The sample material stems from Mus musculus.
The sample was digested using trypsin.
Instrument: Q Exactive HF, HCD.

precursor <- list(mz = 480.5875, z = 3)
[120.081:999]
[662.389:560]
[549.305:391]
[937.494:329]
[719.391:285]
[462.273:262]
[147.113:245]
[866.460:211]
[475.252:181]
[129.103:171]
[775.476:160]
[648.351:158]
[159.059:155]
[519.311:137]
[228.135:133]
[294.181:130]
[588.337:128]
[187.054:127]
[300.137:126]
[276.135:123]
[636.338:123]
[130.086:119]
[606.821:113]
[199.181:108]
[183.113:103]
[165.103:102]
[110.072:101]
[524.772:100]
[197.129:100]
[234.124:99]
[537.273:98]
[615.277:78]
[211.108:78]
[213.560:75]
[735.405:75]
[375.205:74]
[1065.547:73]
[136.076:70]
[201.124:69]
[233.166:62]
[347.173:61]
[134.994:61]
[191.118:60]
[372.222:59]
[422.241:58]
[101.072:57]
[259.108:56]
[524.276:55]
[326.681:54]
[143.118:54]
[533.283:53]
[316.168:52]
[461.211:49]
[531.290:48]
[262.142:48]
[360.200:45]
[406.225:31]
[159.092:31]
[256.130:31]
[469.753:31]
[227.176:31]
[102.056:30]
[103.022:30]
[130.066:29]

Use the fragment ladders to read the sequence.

The precursor at m/z 480.5875 with charge 3+ has a neutral mass of 1438.741 Da.

The y ions, taken from the C-terminus, build up from water plus a proton (19.018):
y1 147.113: +128.095 = K
y3 406.225: +259.112 = a gap that may be C + R, or M + Q (this step gives no order)
y4 519.311: +113.086 = L/I
y5 648.351: +129.040 = E
y6 719.391: +71.040 = A
y7 866.460: +147.069 = F
y8 937.494: +71.034 = A
y9 1065.547: +128.053 = Q
Going from the last y ion to the whole peptide (MH+): 374.20 = a gap, left open

b fragments, read from the N-terminus, starting with one proton (1.007):
b2 228.135: +227.128 = a gap that may be A + R, or L/I + N, or Q + V (this step gives no order)
b3 375.205: +147.070 = F

Result: [gap 227.128]FQAFAEL[gap 259.112]K, incomplete where a mass is shown. Each L may be isoleucine.

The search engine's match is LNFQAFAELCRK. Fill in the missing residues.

227.128 Da is LN, whose residues add up to 227.127.
259.112 Da is CR, whose residues add up to 259.110.
The peptide's calculated mass is 1438.739 Da.

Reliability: almost certain
Matched peaks:
m/z 101.072: imm(Q)
m/z 102.056: imm(E)
m/z 120.081: imm(F)
m/z 129.103: y1-H2O
m/z 130.086: y1-NH3
m/z 147.113: y1
m/z 211.108: b2-NH3
m/z 228.135: b2
m/z 276.135: int. FQ
m/z 316.168: y5-NH3++
m/z 347.173: int. FQA
m/z 360.200: y6++
m/z 375.205: b3
m/z 406.225: y3
m/z 519.311: y4
m/z 524.276: y9-H2O++
m/z 524.772: y9-NH3++
m/z 533.283: y9++
m/z 606.821: y10++
m/z 648.351: y5
m/z 719.391: y6
m/z 866.460: y7
m/z 937.494: y8
m/z 1065.547: y9